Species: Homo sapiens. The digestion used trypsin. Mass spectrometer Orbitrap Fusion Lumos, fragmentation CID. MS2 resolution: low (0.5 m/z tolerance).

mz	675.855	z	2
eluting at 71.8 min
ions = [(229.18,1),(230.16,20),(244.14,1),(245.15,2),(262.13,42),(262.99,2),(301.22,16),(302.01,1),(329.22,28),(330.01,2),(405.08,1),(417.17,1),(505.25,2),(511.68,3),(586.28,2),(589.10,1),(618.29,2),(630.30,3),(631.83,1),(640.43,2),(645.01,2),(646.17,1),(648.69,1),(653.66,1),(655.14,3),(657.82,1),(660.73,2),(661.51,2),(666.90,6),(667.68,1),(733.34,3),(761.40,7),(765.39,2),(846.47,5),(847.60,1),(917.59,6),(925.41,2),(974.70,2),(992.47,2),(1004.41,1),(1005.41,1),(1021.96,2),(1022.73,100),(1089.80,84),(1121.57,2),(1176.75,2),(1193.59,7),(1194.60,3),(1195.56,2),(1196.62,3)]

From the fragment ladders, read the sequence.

Precursor at m/z 675.855 and 2+, hence neutral mass 1349.695 Da.

y ladder, starting at 19.018 for water plus a proton, read from the C-terminus:
y2 262.13: +243.11 = possibly D + Q, or E + N, or G + W, or R + S (order not shown)
y 505.25: +243.12 = possibly D + Q, or E + N, or G + W, or R + S (order not shown)
y 618.29: +113.04 = L/I
y 765.39: +147.10 = F
Taking the last y ion from MH+ leaves 585.31 = residues left unassigned

From the N-terminus, the b series, with one proton (1.007) as its origin:
b1 329.22: +328.21 = V with the terminal +229.16
b 733.34: +404.12 = residues left unassigned
b 846.47: +113.13 = L/I
b 917.59: +71.12 = A
b 974.70: +57.11 = G
b 1176.75: +202.05 = possibly A + M, or D + S, or T + T (order not shown)
(MH+ - H2O) less the final b ion: 155.94 = R

From b 329.22, y 765.39 and the neutral mass: 257.10 = possibly A + W, or C(+57.02) + P, or E + Q, or R + T (order not shown)
From b 974.70, y 262.13 and the neutral mass: 114.88 = D
From b 1176.75, y 262.13 and the neutral mass: 87.17 = S

Partial sequence: [+229.1629]-V<257.10>FLAGDSR. Leu and Ile weigh the same, so both are written L.

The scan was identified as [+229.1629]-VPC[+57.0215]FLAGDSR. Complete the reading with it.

- PC[+57.0215]: calculated 257.083, observed 257.10
Calculated mass 1349.696 Da; observed 1349.695 Da.

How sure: high
Identified fragments: 262.13 -> y2, 329.22 -> b1, 301.22 -> a1, 666.90 -> precursor-H2O 2+, 917.59 -> b6, 846.47 -> b5, 733.34 -> b4, 511.68 -> y9 2+, 765.39 -> y7, 505.25 -> y5, 245.15 -> y2-NH3, 618.29 -> y6, 1176.75 -> b9, 974.70 -> b7, 847.60 -> b5 isotope